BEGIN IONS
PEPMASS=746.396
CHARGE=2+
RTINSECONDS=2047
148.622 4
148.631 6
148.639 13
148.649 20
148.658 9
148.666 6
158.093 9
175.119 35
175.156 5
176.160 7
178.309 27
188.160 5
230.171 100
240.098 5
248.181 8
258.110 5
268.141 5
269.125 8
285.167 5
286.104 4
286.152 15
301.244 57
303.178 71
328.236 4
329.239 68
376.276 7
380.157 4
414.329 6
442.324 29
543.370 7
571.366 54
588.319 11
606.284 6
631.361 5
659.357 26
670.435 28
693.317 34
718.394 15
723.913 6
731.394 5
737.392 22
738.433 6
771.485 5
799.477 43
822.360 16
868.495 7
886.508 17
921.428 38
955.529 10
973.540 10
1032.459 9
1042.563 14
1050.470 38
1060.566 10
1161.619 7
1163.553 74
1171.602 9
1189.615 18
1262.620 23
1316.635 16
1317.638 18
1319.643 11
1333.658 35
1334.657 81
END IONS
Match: [TMT6plex]-VIEVESSSEQR, secure, 99%
PTMs: a TMT 6/10/11-plex tag on the N-terminus; Chemical formula: C59[13C]4H107N16[15N]O24; Theoretical neutral mass: 1490.7779 Da; Bonds covered: 10 of 10; Precursor neutral mass: 1490.777 Da; Order not fixed by the main ion series: none
Peak assignments: 230.171 -> cleaved tag; 1163.553 -> y10; 303.178 -> y2; 329.239 -> b1; 301.244 -> a1; 571.366 -> b3; 799.477 -> b5; 1050.470 -> y9; 921.428 -> y8; 175.119 -> y1; 693.317 -> y6; 442.324 -> b2; 670.435 -> b4; 737.392 -> parent-18(2+); 1189.615 -> b9; 886.508 -> b6; 822.360 -> y7; 286.152 -> y2-17; 1042.563 -> b8-18; 1060.566 -> b8; 973.540 -> b7; 955.529 -> b7-18; 1032.459 -> y9-18; 1171.602 -> b9-18; 158.093 -> y1-17; 1161.619 -> a9; 543.370 -> a3; 868.495 -> b6-18; 414.329 -> a2; 606.284 -> y5; 771.485 -> a5; 258.110 -> int EQ; 240.098 -> int EQ-18; 285.167 -> y2-18

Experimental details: The sample was sourced from Arabidopsis thaliana. Recorded for this sample: strain: Col-4; material: seedlings; genotype: wild type; medium: half-strength Murashige and Skoog, 1% sucrose, agar; fraction: 5. The sample was digested using trypsin. Instrument and fragmentation method: Orbitrap Fusion Lumos, HCD.